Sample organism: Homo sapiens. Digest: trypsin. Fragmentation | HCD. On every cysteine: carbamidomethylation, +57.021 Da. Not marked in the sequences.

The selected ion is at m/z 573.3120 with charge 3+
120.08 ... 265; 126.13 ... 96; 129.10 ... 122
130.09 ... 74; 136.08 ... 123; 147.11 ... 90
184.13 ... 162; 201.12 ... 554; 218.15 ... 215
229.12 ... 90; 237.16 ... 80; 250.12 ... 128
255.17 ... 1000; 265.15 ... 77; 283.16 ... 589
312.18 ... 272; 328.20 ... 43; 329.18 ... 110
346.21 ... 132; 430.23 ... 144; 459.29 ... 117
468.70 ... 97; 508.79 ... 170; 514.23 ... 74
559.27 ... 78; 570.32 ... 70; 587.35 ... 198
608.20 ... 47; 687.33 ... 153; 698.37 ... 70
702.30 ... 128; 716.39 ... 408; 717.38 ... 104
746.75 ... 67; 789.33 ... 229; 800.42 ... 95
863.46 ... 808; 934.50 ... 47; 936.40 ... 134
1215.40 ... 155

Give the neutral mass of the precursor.
M = (m/z − 1.00728) × 3 = 1716.914 Da.

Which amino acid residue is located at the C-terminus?
Lysine (K)

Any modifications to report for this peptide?
No modifications to list.

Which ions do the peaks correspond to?
| m/z | ion |
|---|---|
| 147.11 | y1 |
| 218.15 | y2 |
| 346.21 | y3 |
| 459.29 | y4 |
| 587.35 | y5 |
| 716.39 | y6 |
| 863.46 | y7 |
| 934.50 | y8 |
| 129.10 | y1-H2O |
| 130.09 | y1-NH3 |
| 201.12 | y2-NH3 |
| 328.20 | y3-H2O |
| 329.18 | y3-NH3 |
| 570.32 | y5-NH3 |
| 698.37 | y6-H2O |
| 120.08 | Imm-F |

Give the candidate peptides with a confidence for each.
RTQLREAFEQLQAK
Chance of being right: 99%

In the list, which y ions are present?
y1, y2, y3, y4, y5, y6, y7 and y8.